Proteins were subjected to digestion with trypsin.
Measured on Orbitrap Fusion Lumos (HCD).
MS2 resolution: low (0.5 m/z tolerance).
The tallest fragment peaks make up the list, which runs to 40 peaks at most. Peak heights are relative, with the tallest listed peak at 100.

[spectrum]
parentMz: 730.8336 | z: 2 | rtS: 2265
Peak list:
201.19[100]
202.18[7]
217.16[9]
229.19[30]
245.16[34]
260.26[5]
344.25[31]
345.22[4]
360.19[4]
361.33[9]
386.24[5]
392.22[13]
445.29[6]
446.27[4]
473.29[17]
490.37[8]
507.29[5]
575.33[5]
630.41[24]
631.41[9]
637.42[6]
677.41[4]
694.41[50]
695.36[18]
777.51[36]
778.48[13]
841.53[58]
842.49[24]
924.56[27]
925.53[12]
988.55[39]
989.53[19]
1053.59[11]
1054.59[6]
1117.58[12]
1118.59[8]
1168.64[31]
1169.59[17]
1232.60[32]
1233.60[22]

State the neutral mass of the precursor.
Taking the proton mass 1.00728 off the m/z and then multiplying by 2 gives 1459.653 Da.

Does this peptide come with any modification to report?
Yes, specifically oxidation on M8.

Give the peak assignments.
260.26 [y2 +LK]; 361.33 [y3 +T]; 490.37 [y4 +E]; 637.42 [y5 +M[Oxidation]]; 694.41 [y6 +G]; 841.53 [y7 +F]; 988.55 [y8 +F]; 1117.58 [y9 +E]; 1232.60 [y10 +D]; 229.19 [b2 +DI]; 344.25 [b3 +D]; 473.29 [b4 +E]; 677.41 [y6-NH3]; 201.19 [a2]; 445.29 [a4]; 695.36 [y6 iso1]; 842.49 [y7 iso1]; 989.53 [y8 iso1]; 1118.59 [y9 iso1]; 1233.60 [y10 iso1]

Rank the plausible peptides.
* DIDEFFGM[Oxidation]ETLK (confidence 0.99)

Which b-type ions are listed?
b2, b3 and b4.

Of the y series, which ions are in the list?
y2, y3, y4, y5, y6, y7, y8, y9 and y10.

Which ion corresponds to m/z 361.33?
The signal at m/z 361.33 corresponds to y3, namely the last 3 residues (TLK), charge 1+.